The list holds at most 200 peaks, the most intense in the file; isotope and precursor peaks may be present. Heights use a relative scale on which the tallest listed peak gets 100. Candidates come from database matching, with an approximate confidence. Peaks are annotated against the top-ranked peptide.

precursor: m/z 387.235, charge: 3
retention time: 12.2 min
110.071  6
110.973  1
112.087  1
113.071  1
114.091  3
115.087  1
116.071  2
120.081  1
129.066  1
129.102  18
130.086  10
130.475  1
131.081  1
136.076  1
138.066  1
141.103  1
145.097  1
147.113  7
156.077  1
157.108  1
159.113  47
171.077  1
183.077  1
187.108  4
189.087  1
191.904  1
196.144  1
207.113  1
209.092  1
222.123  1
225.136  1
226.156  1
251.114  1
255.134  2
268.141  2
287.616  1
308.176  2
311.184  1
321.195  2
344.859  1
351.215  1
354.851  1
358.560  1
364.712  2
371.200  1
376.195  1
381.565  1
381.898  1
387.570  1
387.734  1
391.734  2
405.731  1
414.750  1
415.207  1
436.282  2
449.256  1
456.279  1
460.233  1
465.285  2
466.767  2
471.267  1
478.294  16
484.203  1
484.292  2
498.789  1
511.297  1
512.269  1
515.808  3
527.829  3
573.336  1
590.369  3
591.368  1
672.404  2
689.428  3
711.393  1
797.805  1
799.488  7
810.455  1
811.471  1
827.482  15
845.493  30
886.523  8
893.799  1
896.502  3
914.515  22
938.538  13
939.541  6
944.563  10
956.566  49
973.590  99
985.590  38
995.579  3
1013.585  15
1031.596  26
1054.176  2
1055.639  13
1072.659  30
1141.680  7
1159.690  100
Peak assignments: 147.113 y1 +K, 689.428 y6, 973.590 y8 +QR, 1072.659 y9 +V, 187.108 b2 +SV, 471.267 b4 +QR, 827.482 b7 +VTR, 914.515 b8 +S, 1013.585 b9 +V, 129.102 y1-H2O, 130.086 y1-NH3, 573.336 y5-NH3, 672.404 y6-NH3, 956.566 y8-NH3, 478.294 y8-H2O^2, 1055.639 y9-NH3, 527.829 y9-H2O^2, 810.455 b7-NH3, 405.731 b7-NH3^2, 896.502 b8-H2O, 995.579 b9-H2O, 159.113 a2, 799.488 a7, 886.523 a8, 985.590 a9, 1159.690 precursor, 112.087 Imm-R-NH3
Leading candidate: SVQRVTRSVK (0.99)
Mods: none | Formula: C48H90N18O15 | Calculated mass: 1158.6833 Da | Intensity explained: 75% | Bonds covered: 6 of 9 | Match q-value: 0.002 | Protein's organism: Homo sapiens | Measured neutral mass: 1158.683 Da | Stretches of unproven order: Q3-R4, V5-R7

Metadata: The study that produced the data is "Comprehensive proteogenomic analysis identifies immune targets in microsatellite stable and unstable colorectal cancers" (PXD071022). Taxon: Homo sapiens. Measurement was carried out with no protease digestion. The instrument was Orbitrap Ascend.